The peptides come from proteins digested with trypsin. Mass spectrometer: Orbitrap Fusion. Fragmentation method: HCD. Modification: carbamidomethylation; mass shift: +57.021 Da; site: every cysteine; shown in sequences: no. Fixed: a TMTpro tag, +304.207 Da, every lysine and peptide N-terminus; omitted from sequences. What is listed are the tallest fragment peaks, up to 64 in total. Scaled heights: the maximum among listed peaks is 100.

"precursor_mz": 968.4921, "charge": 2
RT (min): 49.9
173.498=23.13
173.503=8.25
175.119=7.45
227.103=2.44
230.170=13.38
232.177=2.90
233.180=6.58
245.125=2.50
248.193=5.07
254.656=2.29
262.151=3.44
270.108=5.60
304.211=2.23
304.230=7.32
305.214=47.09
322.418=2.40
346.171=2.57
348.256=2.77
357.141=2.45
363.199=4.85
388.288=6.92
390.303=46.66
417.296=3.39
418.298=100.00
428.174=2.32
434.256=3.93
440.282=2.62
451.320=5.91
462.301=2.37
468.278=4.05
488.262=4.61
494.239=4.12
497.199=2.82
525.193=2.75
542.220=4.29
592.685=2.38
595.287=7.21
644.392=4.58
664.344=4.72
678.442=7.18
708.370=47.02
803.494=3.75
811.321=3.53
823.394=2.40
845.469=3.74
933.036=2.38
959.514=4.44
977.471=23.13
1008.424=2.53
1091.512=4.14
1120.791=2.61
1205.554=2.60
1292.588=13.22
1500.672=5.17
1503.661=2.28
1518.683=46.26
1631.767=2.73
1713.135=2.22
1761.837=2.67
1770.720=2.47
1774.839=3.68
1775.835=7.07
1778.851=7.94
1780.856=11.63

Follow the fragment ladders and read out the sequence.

The neutral mass is 1934.970 Da for the 2+ precursor at m/z 968.4921.

y-ion series, C-terminus onward, starting at 19.018 (water plus a proton):
y1 175.119: +156.101 = R
y2 262.151: +87.032 = S
y3 363.199: +101.048 = T
y4 494.239: +131.040 = M
y5 595.287: +101.048 = T
y6 708.370: +113.083 = L/I
y7 823.394: +115.024 = D
y9 977.471: +154.077 = perhaps G + P (order unknown)
y10 1091.512: +114.041 = N
y11 1205.554: +114.042 = N
y12 1292.588: +87.034 = S
y14 1518.683: +226.095 = perhaps E + P (order unknown)
What is left from the last y ion to MH+: 417.29 = L/I with the terminal +304.21

Stepping through the b ions from the N-terminus, beginning from a proton (1.007):
b1 418.298: +417.291 = L/I with the terminal +304.21
b3 644.392: +226.094 = perhaps E + P (order unknown)
b5 845.469: +201.077 = perhaps N + S (order unknown)
b6 959.514: +114.045 = N

Result: L[226.094]SNN[154.077]DLTMTSR, incomplete where a mass is shown. I and L are not distinguished.

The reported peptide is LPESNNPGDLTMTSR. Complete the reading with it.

226.094: PE, 226.095 by calculation
154.077: PG, 154.074 by calculation
Whole peptide: calculated 1934.969 Da, measured 1934.970.

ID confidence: 0.99
Identified fragments: 175.119 [y1], 227.103 [int PE], 245.125 [y2-NH3], 262.151 [y2], 270.108 [int PGD], 305.214 [intact tag], 346.171 [y3-NH3], 363.199 [y3], 390.303 [a1], 418.298 [b1], 428.174 [int PESN], 494.239 [y4], 542.220 [int PESNN], 595.287 [y5], 644.392 [b3], 708.370 [y6], 823.394 [y7], 845.469 [b5], 959.514 [b6], 977.471 [y9], 1091.512 [y10], 1205.554 [y11], 1292.588 [y12], 1500.672 [y14-H2O], 1518.683 [y14]